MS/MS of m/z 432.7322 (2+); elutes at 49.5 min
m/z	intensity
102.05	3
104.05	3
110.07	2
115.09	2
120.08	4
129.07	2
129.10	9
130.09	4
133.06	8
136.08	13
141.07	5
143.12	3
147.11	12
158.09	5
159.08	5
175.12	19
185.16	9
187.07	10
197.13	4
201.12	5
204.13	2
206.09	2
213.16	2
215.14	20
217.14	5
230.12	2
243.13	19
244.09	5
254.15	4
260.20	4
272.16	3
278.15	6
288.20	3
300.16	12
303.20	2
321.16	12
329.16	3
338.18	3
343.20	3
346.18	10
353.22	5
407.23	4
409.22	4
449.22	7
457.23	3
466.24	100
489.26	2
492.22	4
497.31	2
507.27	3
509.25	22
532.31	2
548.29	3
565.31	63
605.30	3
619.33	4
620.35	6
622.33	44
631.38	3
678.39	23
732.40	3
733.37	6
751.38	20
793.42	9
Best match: ADLVGAYR
Reliability: 0.99
Also possible: none close
Elemental formula: C38H61N11O12; Calculated mass: 863.4501 Da; Error: -0.3 ppm; Bonds covered: 7 of 7; Source protein: Uncharacterized protein (g.16032, A0A1B6H2X9); Precursor neutral mass: 863.450 Da; Order taken from the database: none
Ion assignments:
129.07,int. GA
136.08,imm. Y
158.09,y1-NH3
159.08,a2
175.12,y1
185.16,int. LV-CO
187.07,b2
213.16,int. LV
272.16,a3
300.16,b3
321.16,y2-NH3
338.18,y2
409.22,y3
449.22,y4-NH3
466.24,y4
548.29,y5-NH3
565.31,y5
678.39,y6
793.42,y7

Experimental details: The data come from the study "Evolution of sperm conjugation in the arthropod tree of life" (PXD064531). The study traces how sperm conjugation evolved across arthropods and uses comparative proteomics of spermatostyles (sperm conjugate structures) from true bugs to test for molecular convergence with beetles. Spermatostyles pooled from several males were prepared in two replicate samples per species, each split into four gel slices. Sample conditions: organism: Cuerna striata; material: spermatostyles (pooled from several males); extract: SDS-PAGE gel slice, in-gel tryptic digest; fraction: gel slice 2. Digestion was done with trypsin. Measured on Orbitrap Fusion Lumos.